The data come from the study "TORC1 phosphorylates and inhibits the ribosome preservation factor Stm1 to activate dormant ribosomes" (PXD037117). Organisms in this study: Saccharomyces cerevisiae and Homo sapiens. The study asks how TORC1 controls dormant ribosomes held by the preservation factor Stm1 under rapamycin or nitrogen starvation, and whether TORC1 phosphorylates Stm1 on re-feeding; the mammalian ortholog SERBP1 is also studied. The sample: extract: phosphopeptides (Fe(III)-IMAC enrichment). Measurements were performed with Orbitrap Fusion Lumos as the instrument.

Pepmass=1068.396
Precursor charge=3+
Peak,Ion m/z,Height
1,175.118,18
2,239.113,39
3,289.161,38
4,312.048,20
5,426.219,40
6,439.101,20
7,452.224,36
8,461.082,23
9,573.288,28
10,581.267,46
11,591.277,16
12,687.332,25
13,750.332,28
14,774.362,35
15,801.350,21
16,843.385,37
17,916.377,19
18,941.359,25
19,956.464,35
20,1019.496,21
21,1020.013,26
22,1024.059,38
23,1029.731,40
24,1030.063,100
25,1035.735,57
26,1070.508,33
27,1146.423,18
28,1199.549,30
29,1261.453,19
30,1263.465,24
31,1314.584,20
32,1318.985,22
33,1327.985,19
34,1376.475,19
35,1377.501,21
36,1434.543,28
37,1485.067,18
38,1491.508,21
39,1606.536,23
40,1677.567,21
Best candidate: HTNVEGYDDDDDDDANDENLS(ph)SNFHNR, 85% or HTNVEGYDDDDDDDANDENLSS(ph)NFHNR, 15%
The fragments leave the site open.
PTMs: phosphorylation on S21
Molecular formula: C124H176N39O60P
Share of listed intensity explained: 64%
Bonds covered: 18 of 26
Measured neutral mass: 3202.166 Da
Annotated peaks, assuming the first: y1 = 175.118; b2 = 239.113; y2 = 289.161; y3 = 426.219; b4 = 452.224; y4 = 573.288; b5 = 581.267; y5 = 687.332; y13-98^2 = 750.332; y6 = 774.362; b7 = 801.350; y7-98 = 843.385; b8 = 916.377; y7 = 941.359; y8-98 = 956.464; parent-98^3 = 1035.735; y9-98 = 1070.508; b10 = 1146.423; y10-98 = 1199.549; b11 = 1261.453; y11-98 = 1314.584; b12 = 1376.475; b12 iso1 = 1377.501; b13 = 1491.508; b14 = 1606.536; b15 = 1677.567